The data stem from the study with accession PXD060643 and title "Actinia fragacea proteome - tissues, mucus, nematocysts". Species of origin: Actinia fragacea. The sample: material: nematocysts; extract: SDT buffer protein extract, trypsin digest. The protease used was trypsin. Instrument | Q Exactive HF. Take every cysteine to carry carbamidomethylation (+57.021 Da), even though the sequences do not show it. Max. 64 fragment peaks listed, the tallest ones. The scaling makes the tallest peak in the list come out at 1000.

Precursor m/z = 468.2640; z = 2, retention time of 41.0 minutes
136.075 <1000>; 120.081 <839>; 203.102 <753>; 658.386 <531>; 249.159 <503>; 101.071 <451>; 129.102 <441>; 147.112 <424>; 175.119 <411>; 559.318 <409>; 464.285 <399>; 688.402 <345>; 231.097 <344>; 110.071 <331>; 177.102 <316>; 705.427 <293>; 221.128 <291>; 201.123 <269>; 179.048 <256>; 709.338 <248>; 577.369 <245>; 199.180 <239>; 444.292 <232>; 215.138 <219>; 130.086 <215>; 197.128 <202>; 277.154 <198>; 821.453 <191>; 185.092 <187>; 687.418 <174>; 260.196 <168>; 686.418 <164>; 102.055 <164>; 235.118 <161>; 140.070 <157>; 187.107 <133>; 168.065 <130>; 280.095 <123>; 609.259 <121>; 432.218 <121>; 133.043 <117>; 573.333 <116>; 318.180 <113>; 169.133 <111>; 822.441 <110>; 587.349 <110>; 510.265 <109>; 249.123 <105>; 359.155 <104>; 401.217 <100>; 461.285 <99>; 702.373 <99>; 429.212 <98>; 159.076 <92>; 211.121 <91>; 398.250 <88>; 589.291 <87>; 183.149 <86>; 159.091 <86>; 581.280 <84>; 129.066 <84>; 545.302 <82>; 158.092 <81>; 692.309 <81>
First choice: TEQIGFLK
Assignment confidence: very high, 99%
Mods: none
Monoisotopic mass: 934.5124 Da
Error: +1.1 ppm
Explained intensity: 36%
Bond coverage: 5 of 7
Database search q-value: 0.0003
Protein match: Eukaryotic translation initiation factor 3 subunit C (LOC116296209, A0A6P8I552)
Location: 318-325
Explained peaks:
136.075 <1000> unknown; 120.081 <839> imm(F); 203.102 <753> a2; 658.386 <531> unknown; 249.159 <503> unknown; 101.071 <451> imm(Q); 129.102 <441> y1-H2O; 147.112 <424> y1; 175.119 <411> unknown; 559.318 <409> unknown; 464.285 <399> y4; 688.402 <345> y6-NH3; 231.097 <344> b2; 110.071 <331> unknown; 177.102 <316> unknown; 705.427 <293> y6; 221.128 <291> unknown; 201.123 <269> unknown; 179.048 <256> unknown; 709.338 <248> unknown; 577.369 <245> y5; 199.180 <239> unknown; 444.292 <232> unknown; 215.138 <219> unknown; 130.086 <215> y1-NH3; 197.128 <202> unknown; 277.154 <198> unknown; 821.453 <191> unknown; 185.092 <187> unknown; 687.418 <174> unknown; 260.196 <168> y2; 686.418 <164> unknown; 102.055 <164> imm(E); 235.118 <161> unknown; 140.070 <157> unknown; 187.107 <133> unknown; 168.065 <130> unknown; 280.095 <123> unknown; 609.259 <121> unknown; 432.218 <121> unknown; 133.043 <117> unknown; 573.333 <116> unknown; 318.180 <113> int IGF; 169.133 <111> unknown; 822.441 <110> unknown; 587.349 <110> unknown; 510.265 <109> unknown; 249.123 <105> unknown; 359.155 <104> b3; 401.217 <100> unknown; 461.285 <99> unknown; 702.373 <99> unknown; 429.212 <98> unknown; 159.076 <92> unknown; 211.121 <91> unknown; 398.250 <88> unknown; 589.291 <87> unknown; 183.149 <86> unknown; 159.091 <86> unknown; 581.280 <84> unknown; 129.066 <84> unknown; 545.302 <82> unknown; 158.092 <81> unknown; 692.309 <81> unknown